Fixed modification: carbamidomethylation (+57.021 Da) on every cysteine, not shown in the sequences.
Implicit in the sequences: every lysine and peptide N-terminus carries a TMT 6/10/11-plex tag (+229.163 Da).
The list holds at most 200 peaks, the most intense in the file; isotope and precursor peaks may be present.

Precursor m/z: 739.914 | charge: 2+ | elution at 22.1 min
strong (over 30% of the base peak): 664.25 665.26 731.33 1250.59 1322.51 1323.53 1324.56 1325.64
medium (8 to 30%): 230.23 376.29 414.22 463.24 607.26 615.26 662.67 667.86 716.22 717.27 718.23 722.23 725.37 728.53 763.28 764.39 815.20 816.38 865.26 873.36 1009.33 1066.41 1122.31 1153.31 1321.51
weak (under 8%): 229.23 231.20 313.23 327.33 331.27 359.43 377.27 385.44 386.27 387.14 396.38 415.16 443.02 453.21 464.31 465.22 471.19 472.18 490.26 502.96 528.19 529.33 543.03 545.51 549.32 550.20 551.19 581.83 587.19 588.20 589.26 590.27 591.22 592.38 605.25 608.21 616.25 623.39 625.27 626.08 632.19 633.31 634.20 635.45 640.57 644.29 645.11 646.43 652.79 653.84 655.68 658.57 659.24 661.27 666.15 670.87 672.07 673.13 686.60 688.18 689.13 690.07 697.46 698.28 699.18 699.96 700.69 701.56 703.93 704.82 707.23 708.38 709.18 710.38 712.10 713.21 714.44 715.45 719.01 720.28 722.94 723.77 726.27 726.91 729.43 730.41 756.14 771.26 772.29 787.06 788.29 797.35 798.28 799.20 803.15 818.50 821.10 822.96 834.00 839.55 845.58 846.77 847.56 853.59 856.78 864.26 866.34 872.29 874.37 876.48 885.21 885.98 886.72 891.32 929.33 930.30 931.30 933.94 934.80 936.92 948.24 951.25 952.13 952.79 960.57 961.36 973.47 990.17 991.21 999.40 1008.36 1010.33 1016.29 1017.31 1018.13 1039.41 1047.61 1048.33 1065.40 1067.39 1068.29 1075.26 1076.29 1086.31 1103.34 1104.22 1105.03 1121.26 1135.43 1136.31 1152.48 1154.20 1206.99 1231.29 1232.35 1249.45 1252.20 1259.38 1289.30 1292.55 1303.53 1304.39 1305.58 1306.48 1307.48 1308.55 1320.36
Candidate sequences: {"PSGGSTVGGSSK": "99%"}
Mods: only the fixed ones
Theoretical neutral mass: 1477.8142 Da
Matched intensity: 20%
Bonds covered: 11 of 11
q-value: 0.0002
From protein: Peptidyl-prolyl cis-trans isomerase NIMA-interacting 1 (Pin1, Q9QUR7)
Location: 37-48
Protein's organism: Mus musculus
Observed mass: 1477.813 Da
Order not shown by the fragments: none
Matched peaks: y1 at 376.29, y2 at 463.24, y3 at 550.20, y4 at 607.26, y5 at 664.25, y6 at 763.28, y7 at 864.26, y9 at 1008.36, y10 at 1065.40, y11 at 1152.48, b2 at 414.22, b3 at 471.19, b4 at 528.19, b5 at 615.26, b6 at 716.22, b7 at 815.20, b8 at 872.29, b9 at 929.33, b10 at 1016.29, b11 at 1103.34, b7-H2O at 797.35, a2 at 386.27, y1 M+1 at 377.27, b2 M+1 at 415.16, b3 M+1 at 472.18

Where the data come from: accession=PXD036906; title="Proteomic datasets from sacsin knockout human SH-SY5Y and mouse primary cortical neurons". The sample was prepared from Mus musculus. Peptides were produced with trypsin as the protease. Fragmentation: CID. Fragment tolerance: 0.5 m/z.